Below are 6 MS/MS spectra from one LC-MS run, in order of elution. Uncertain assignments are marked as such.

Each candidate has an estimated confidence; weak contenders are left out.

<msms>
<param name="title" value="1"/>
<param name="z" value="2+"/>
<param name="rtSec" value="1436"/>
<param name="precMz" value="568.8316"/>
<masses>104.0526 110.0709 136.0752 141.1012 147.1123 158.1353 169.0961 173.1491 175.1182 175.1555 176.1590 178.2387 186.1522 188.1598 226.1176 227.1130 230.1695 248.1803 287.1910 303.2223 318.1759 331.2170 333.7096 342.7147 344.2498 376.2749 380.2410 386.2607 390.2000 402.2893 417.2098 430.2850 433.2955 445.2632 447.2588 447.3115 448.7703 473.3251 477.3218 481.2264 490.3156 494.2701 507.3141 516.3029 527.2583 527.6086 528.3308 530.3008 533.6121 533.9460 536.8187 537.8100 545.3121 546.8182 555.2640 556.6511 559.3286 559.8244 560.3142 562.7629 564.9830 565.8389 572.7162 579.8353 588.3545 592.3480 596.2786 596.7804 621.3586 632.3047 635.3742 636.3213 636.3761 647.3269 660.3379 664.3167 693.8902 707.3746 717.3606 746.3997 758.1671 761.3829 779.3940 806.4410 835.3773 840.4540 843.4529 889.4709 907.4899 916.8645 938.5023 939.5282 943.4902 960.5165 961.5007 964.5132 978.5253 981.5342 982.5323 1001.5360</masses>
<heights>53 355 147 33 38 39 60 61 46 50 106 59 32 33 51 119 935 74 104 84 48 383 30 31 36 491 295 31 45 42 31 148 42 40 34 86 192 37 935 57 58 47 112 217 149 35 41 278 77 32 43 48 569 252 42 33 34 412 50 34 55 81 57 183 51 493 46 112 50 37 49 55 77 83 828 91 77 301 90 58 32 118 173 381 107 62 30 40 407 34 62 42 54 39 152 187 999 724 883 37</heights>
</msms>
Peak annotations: nothing assigned
Sequence: unassigned

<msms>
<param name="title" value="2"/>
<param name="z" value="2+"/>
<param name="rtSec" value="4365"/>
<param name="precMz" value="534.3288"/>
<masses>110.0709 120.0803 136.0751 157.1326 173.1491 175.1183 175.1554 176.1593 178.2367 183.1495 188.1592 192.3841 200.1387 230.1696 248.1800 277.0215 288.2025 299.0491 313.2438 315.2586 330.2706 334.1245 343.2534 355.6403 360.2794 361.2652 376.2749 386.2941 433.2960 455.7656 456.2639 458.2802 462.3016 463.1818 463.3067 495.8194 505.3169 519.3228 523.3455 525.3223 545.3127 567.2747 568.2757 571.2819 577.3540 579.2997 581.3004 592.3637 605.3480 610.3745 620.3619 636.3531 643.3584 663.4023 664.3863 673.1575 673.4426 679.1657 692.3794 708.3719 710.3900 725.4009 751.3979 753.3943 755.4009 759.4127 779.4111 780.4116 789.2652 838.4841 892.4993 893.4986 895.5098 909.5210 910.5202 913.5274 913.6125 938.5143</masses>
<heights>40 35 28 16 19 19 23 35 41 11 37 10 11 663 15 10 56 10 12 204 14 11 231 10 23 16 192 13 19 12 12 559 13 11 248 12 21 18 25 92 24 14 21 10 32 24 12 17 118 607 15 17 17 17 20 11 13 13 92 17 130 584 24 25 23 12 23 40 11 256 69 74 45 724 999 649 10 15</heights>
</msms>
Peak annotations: nothing assigned
Sequence: unknown

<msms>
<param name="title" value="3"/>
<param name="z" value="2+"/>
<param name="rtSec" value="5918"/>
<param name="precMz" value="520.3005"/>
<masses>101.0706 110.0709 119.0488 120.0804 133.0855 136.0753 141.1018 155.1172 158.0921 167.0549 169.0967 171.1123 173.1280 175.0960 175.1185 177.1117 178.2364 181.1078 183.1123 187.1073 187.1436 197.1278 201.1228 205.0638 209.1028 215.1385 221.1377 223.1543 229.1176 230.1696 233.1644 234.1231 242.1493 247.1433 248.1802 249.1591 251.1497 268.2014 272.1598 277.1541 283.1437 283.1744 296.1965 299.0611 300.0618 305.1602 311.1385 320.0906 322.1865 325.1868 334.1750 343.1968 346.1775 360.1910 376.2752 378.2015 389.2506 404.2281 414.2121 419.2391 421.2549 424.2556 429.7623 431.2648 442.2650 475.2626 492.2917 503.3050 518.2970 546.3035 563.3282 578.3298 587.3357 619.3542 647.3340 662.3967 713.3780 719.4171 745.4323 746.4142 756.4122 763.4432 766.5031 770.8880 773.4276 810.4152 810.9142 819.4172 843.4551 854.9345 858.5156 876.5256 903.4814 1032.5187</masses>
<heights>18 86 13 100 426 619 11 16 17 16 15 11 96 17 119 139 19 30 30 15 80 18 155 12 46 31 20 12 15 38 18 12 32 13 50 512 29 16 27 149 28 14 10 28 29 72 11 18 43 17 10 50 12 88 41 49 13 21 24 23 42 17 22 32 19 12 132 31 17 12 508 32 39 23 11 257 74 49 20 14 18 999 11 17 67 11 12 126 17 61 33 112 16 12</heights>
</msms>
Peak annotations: nothing assigned
Sequence: unassigned

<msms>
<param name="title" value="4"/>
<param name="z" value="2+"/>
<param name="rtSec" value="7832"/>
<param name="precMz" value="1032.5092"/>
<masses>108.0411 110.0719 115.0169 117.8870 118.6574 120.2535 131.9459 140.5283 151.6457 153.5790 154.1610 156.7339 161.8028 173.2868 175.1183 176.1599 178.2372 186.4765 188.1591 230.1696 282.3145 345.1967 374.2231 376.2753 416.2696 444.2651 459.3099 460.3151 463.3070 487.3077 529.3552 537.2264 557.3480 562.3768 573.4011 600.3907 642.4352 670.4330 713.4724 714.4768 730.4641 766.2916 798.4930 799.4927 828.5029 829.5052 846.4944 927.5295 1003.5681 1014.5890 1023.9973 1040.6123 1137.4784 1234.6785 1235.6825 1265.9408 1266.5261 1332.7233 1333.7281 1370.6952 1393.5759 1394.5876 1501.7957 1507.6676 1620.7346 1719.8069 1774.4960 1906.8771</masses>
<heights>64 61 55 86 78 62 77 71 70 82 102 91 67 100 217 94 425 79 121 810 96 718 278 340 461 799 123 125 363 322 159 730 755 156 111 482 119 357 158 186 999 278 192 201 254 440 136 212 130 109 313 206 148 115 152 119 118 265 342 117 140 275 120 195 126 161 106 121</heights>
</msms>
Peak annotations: nothing assigned
Sequence: unassigned

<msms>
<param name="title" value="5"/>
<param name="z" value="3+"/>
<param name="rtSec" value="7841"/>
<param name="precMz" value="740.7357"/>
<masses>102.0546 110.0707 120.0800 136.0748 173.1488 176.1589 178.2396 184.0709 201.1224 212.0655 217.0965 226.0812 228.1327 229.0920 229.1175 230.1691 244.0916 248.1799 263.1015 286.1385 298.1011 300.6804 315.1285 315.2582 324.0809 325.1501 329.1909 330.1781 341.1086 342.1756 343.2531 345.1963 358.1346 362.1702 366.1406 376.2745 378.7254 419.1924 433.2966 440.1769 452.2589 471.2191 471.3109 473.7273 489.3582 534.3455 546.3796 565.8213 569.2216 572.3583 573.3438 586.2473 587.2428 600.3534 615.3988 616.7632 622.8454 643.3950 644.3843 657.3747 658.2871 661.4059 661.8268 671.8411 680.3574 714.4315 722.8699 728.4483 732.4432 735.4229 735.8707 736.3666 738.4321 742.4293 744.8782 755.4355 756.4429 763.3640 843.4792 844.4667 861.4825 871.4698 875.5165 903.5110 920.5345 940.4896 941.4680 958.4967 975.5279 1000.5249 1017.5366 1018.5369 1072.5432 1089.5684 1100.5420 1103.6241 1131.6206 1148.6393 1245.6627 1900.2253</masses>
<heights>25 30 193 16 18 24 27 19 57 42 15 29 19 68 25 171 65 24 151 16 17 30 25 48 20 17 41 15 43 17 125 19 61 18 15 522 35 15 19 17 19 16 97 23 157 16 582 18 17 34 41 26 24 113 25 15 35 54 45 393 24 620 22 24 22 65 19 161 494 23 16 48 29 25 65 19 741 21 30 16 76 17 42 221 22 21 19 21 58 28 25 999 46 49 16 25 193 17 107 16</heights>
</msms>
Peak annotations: nothing assigned
Sequence: unidentified

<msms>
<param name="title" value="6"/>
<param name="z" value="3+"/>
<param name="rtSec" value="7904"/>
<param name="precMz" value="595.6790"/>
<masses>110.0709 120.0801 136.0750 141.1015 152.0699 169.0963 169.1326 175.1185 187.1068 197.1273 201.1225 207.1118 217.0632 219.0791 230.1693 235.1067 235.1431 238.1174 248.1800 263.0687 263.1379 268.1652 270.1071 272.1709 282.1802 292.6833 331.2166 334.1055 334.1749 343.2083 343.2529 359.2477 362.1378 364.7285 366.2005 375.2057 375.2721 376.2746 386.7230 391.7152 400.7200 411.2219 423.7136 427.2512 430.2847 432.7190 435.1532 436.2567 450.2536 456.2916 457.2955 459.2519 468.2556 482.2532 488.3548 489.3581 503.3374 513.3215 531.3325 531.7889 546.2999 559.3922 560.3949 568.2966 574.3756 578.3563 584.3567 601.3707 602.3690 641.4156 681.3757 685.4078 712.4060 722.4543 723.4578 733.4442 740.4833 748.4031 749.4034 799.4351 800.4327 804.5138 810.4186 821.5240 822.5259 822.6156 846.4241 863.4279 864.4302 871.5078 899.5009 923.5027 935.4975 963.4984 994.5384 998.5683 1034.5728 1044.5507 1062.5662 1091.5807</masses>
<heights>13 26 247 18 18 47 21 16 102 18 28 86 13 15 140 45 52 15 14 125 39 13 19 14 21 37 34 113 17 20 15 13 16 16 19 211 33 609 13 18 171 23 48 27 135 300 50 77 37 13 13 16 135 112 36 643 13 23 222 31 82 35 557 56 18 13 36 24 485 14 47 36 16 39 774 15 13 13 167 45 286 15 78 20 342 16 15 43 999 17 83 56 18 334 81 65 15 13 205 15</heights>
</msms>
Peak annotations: nothing assigned
Sequence: unassigned

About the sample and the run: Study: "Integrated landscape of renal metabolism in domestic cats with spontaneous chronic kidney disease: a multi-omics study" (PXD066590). The analysed material came from Felis catus. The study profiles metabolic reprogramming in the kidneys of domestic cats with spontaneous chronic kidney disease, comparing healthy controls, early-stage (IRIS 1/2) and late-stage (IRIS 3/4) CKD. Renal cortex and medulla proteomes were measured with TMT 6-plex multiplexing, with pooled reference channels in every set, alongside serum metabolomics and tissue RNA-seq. Sample conditions: material: kidney cortex. Protease for the digest: trypsin. Spectrometer: Orbitrap Fusion Lumos.